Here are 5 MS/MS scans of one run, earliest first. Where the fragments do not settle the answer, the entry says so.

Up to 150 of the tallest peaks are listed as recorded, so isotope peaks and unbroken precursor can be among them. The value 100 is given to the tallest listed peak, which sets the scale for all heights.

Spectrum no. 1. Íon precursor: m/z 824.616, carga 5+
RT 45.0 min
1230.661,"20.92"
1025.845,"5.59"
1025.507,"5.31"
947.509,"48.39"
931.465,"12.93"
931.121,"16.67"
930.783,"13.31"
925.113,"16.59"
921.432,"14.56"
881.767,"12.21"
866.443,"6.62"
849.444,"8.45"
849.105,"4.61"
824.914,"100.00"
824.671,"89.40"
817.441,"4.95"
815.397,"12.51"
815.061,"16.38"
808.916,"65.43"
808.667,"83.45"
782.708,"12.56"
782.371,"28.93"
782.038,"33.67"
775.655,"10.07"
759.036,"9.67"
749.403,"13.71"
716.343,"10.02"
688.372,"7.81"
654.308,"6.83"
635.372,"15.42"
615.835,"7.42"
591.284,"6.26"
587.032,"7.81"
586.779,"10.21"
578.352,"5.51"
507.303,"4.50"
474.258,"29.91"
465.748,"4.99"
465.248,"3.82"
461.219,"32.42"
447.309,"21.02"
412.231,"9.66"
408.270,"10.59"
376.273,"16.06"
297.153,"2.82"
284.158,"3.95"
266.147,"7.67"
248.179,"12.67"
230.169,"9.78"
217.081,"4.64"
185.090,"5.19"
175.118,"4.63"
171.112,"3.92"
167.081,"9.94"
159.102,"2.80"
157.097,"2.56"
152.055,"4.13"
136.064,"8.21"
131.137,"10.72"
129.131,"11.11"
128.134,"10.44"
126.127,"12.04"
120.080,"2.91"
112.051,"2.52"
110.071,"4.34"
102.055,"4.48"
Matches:
- [+229.1629]-RVS[+79.9663]GPDPK[+229.1629]PGSNC[+58.0055]SPAQSVLSEVPSVPTNGMAK[+229.1629], probability 90%
Protein's organism: Homo sapiens
Annotation:
102.055  imm E
126.127  reporter
128.134  reporter
129.131  reporter
131.137  reporter
157.097  internal SP-CO
167.081  internal SP-H2O
185.090  internal SP
217.081  internal SE
230.169  tag ion
266.147  internal VPS-H2O
284.158  internal VPS
297.153  internal PAQ
376.273  y1
412.231  b6-H3PO4++
447.309  y2
461.219  b6++
465.748  y7-NH3++
474.258  y7++
578.352  y3
615.835  y10++
635.372  y4
688.372  b8++
716.343  b16+++
759.036  b17+++
921.432  b6
930.783  b22+++
931.121  b22+++ isotope
947.509  y7
1230.661  y10

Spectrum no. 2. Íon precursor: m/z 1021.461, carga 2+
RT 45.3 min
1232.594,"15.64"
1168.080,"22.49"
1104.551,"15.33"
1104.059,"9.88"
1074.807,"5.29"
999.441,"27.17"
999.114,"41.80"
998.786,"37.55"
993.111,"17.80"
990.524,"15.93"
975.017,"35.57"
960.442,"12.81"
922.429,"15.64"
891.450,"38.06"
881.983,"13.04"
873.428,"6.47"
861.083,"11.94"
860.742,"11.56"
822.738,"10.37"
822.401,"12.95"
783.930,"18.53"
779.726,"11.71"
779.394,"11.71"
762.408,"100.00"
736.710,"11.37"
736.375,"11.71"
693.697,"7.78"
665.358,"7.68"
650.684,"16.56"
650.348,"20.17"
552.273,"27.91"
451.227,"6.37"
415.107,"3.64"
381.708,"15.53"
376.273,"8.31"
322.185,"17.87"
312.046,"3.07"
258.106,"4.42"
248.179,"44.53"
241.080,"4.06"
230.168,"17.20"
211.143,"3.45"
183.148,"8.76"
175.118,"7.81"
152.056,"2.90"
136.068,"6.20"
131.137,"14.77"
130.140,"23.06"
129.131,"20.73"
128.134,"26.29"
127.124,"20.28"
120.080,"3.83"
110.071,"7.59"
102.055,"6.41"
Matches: unknown

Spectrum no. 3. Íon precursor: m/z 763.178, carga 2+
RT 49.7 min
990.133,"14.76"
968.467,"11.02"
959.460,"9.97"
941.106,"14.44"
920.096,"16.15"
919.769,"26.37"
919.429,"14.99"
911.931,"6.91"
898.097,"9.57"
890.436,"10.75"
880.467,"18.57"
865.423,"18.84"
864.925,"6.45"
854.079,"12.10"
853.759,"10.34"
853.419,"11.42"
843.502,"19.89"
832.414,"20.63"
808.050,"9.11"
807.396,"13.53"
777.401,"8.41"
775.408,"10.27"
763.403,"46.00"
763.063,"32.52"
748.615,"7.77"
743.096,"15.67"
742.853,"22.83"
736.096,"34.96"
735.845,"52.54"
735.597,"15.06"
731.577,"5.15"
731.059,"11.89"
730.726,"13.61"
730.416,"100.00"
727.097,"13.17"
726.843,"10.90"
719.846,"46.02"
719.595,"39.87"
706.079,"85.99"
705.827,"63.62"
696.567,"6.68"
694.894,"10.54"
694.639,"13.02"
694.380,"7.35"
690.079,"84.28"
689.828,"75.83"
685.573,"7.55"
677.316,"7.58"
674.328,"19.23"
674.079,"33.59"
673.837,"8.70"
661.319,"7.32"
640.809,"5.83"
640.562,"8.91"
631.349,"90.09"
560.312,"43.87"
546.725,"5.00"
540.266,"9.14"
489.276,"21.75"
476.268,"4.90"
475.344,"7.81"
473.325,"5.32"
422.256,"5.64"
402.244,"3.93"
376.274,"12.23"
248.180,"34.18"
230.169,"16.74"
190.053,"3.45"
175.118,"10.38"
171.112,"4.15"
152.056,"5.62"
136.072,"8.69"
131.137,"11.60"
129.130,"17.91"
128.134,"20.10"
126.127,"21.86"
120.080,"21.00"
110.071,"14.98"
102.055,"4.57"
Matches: unknown

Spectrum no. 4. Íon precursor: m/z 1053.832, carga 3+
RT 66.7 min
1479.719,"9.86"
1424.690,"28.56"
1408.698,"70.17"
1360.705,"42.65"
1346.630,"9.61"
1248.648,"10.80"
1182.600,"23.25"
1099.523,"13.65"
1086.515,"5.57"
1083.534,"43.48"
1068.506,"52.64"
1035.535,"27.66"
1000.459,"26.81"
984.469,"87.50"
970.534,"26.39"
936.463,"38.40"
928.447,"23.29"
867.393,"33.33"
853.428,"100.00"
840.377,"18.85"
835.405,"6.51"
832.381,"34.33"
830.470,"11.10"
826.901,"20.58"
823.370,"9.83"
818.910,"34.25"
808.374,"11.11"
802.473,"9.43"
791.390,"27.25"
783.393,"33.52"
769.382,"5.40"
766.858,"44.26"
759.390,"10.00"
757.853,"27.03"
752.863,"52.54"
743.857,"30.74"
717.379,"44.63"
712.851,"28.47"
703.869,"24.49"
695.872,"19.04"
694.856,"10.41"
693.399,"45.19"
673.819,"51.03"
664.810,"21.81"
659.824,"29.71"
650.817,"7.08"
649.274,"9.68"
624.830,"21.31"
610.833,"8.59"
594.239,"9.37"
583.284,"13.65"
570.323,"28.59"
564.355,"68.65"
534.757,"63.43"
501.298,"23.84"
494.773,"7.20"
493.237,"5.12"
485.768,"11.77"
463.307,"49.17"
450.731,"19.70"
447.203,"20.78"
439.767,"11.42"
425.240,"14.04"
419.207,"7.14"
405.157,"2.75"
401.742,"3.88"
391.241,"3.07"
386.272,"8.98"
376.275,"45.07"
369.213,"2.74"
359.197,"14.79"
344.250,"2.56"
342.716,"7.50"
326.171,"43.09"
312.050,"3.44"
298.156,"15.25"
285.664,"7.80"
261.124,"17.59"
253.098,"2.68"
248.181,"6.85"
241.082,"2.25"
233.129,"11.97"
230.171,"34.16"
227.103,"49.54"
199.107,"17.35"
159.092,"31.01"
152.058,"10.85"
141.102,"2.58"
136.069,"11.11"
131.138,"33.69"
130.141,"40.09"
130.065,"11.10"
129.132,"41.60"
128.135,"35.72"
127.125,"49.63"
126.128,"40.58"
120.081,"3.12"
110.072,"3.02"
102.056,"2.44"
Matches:
- [+229.1629]-RDS[+79.9663]FIGTPYWMAPEVVM[+15.9949]C[+58.0055]ETSK[+229.1629], probability 90%
Protein's organism: Homo sapiens
Annotation:
102.056  imm E
120.081  imm F
126.128  reporter
127.125  reporter
128.135  reporter
129.132  reporter
130.141  reporter
131.138  reporter
159.092  imm W
199.107  internal TP
227.103  internal PE
230.171  tag ion
233.129  internal PY-CO
261.124  internal PY
285.664  b3-H3PO4++
326.171  internal PEV
359.197  b4-H3PO4++
369.213  internal IGTP
376.275  y1
386.272  b1
425.240  internal PEVV
447.203  internal PYW
463.307  y2
493.237  b6++
494.773  b7-H3PO4++
501.298  b2
534.757  b7-H2O++
564.355  y3
570.323  b3-H3PO4
583.284  b8-H2O++
624.830  b9-H3PO4++
664.810  y9++
673.819  b9++
693.399  y4
757.853  b10-H2O++
766.858  b10++
783.393  b11-H3PO4++
818.910  b12-H3PO4++
823.370  b11-H2O++
830.470  b5-H3PO4
832.381  b11++
928.447  b5
1068.506  b7-H2O
1086.515  b7
1248.648  b9-H3PO4
1346.630  b9

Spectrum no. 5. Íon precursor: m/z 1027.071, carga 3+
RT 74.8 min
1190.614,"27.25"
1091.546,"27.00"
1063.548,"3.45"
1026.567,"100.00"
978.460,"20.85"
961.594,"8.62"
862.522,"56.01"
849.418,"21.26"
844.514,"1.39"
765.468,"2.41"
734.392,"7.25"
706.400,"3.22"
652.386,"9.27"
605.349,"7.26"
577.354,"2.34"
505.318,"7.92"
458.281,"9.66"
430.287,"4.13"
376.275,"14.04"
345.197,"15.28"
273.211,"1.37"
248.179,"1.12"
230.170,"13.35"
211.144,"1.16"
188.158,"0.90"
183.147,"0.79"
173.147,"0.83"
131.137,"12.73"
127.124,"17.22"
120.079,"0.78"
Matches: not identified

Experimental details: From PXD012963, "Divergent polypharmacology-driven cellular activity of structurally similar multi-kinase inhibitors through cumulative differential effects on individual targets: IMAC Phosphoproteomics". The sample was sourced from Homo sapiens. The study compares two structurally related multi-kinase inhibitors, foretinib and cabozantinib, in lung cancer cells to explain their different anticancer activity. This dataset holds IMAC phosphoproteomics of H1155 cells treated with either drug or DMSO in duplicate, with all six samples combined in one TMT 6-plex pool and split into fractions. Experimental condition: strain: NCI-H1155; material: cells; health: lung cancer cell line; dose: 1 µM; time: 3 h; extract: IMAC phosphopeptide enrichment; tmt channels: DMSO vehicle, foretinib, cabozantinib (duplicates each). Proteolytic enzyme: trypsin. The instrument in this experiment was Q Exactive.